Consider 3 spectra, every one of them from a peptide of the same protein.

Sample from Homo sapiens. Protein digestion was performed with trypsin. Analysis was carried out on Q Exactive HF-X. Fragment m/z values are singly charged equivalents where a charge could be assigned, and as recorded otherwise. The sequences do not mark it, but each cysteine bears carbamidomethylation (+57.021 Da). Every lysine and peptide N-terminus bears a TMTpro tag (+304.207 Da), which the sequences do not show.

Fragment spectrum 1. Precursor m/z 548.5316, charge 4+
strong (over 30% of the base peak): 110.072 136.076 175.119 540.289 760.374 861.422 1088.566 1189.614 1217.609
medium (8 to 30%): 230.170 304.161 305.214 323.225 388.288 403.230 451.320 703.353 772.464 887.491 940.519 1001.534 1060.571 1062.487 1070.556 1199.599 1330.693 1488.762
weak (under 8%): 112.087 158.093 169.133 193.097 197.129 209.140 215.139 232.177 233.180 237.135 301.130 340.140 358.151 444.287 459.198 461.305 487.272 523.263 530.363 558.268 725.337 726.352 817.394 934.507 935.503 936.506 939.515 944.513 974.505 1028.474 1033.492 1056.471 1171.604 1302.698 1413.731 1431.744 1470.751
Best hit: RPVDDGGSEITGYHVER
P(correct): 0.99
Also possible: none
Assigned peaks:
- imm H, 110.07
- imm R-NH3, 112.09
- imm Y, 136.08
- y1-NH3, 158.09
- PV-CO internal, 169.13
- y1, 175.12
- PV internal, 197.13
- HV-CO internal, 209.14
- IT internal, 215.14
- HV internal, 237.14
- YH internal, 301.13
- y2, 304.16
- cleaved tag, 305.21
- GYH internal, 358.15
- y3, 403.23
- TGYH internal, 459.20
- y4-NH3, 523.26
- y4, 540.29
- y5, 703.35
- y6, 760.37
- b4, 772.46
- y7, 861.42
- b5, 887.49
- b6, 944.51
- y8, 974.51
- b7, 1001.53
- a8, 1060.57
- b8-H2O, 1070.56
- b8, 1088.57
- a9, 1189.61
- b9-H2O, 1199.60
- b9, 1217.61
- a10, 1302.70
- b10, 1330.69
- b11-H2O, 1413.73
- b11, 1431.74
- b12-H2O, 1470.75
- b12, 1488.76

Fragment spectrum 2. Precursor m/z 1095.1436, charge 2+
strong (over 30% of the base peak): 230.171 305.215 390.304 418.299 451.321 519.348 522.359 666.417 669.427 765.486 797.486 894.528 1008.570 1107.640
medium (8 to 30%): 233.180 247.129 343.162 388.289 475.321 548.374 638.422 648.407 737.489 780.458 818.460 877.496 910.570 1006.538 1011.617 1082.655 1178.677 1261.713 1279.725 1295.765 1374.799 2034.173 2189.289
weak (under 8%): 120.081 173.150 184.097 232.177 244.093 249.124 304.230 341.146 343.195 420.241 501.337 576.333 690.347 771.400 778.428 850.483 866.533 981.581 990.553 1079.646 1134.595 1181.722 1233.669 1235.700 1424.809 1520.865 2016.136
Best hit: ITFVENVATLQFAK
P(correct): 0.99
Also possible: none
Assigned peaks:
- imm F, 120.08
- EN internal, 244.09
- TF internal, 249.12
- cleaved tag, 305.22
- VEN internal, 343.16
- TLQ internal, 343.20
- a1, 390.30
- b1, 418.30
- y1, 451.32
- b2-H2O, 501.34
- b2, 519.35
- y2, 522.36
- a3, 638.42
- b3-H2O, 648.41
- b3, 666.42
- y3, 669.43
- a4, 737.49
- b4, 765.49
- y4-NH3, 780.46
- y4, 797.49
- a5, 866.53
- y13-H2O(2+), 877.50
- b5, 894.53
- y5, 910.57
- b6-H2O, 990.55
- b6, 1008.57
- y6, 1011.62
- a7, 1079.65
- y7, 1082.66
- b7, 1107.64
- b8, 1178.68
- y8, 1181.72
- b9-H2O, 1261.71
- b9, 1279.73
- y9, 1295.77
- b10-H2O, 1374.80
- y10, 1424.81
- b11, 1520.87
- precursor, 2189.29

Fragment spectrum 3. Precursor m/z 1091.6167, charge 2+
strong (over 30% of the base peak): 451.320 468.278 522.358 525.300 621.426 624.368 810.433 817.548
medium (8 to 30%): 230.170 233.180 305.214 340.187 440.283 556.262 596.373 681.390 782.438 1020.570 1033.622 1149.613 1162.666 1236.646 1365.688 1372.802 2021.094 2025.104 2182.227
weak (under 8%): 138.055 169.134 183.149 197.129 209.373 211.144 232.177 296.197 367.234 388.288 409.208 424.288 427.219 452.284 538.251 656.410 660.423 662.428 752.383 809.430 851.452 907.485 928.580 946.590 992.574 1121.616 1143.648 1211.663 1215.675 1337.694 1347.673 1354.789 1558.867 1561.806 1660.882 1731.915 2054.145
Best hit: YGVGEPLESEPVVAK
P(correct): 0.99
Also possible: none
Assigned peaks:
- PV-CO internal, 169.13
- PL-CO internal, 183.15
- PV internal, 197.13
- PL internal, 211.14
- PVV internal, 296.20
- cleaved tag, 305.21
- EPL internal, 340.19
- PVVA internal, 367.23
- PLES internal, 427.22
- a1, 440.28
- y1, 451.32
- b1, 468.28
- y2, 522.36
- b2, 525.30
- PLESE internal, 556.26
- a3, 596.37
- y3, 621.43
- b3, 624.37
- b4, 681.39
- a5, 782.44
- b5, 810.43
- y5, 817.55
- b6, 907.49
- y6-H2O, 928.58
- y6, 946.59
- a7, 992.57
- b7, 1020.57
- y7, 1033.62
- a8, 1121.62
- b8, 1149.61
- y8, 1162.67
- b9, 1236.65
- a10, 1337.69
- b10-H2O, 1347.67
- y10-H2O, 1354.79
- b10, 1365.69
- y10, 1372.80
- y12, 1558.87
- b12, 1561.81
- b13, 1660.88
- b14, 1731.92
- precursor, 2182.23

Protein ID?
Titin (TTN, Q8WZ42).